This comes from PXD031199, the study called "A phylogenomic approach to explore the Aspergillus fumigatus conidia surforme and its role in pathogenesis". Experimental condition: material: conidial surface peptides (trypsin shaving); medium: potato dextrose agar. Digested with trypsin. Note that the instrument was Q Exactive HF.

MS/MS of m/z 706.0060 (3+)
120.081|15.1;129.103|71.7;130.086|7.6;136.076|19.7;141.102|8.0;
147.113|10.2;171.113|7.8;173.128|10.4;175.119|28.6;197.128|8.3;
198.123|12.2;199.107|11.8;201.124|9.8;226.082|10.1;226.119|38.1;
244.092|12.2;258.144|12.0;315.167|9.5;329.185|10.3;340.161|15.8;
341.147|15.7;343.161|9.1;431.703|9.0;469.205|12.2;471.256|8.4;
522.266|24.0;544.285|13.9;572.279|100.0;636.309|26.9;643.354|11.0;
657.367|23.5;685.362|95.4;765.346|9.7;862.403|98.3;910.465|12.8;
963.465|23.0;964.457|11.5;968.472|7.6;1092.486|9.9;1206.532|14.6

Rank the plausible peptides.
GGRTAEIPQNETPENPYSR
Conf.: 99%
Competing matches: none

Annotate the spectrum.
136.076: Imm-Y
171.113: TP-28 internal
175.119: y1
198.123: PQ-28 internal
199.107: TP internal
226.082: NE-18 internal
226.119: PQ internal
244.092: NE internal
340.161: PQN internal
341.147: PEN internal
431.703: y7^2
469.205: PQNE internal
522.266: y4
544.285: a6
572.279: b6
636.309: y5
657.367: a7
685.362: b7
765.346: y6
862.403: y7
910.465: b9
963.465: y8
1092.486: y9
1206.532: y10